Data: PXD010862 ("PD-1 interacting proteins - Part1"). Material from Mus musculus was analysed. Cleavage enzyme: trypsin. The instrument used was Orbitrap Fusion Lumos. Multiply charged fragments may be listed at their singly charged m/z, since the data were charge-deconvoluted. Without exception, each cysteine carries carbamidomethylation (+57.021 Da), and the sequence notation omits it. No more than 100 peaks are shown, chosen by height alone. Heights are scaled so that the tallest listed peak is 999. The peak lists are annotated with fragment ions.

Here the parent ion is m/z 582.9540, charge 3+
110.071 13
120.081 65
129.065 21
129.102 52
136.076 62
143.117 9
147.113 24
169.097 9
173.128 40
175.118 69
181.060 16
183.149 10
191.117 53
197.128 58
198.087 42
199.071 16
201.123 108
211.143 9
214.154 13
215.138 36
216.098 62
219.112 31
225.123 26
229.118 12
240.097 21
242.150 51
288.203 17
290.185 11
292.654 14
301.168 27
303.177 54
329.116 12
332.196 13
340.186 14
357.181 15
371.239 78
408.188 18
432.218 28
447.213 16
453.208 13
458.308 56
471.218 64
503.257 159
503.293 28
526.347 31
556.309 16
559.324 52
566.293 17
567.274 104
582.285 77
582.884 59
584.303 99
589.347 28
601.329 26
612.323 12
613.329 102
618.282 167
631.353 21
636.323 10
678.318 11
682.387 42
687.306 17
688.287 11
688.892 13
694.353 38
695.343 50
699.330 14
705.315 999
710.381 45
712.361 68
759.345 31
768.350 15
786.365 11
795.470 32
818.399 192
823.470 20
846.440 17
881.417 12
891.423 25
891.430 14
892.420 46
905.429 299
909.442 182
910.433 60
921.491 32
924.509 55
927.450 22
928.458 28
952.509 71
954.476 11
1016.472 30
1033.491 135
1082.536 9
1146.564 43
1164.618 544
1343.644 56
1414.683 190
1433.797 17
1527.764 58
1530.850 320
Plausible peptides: no peptide assigned
Neutral mass: 1745.840 Da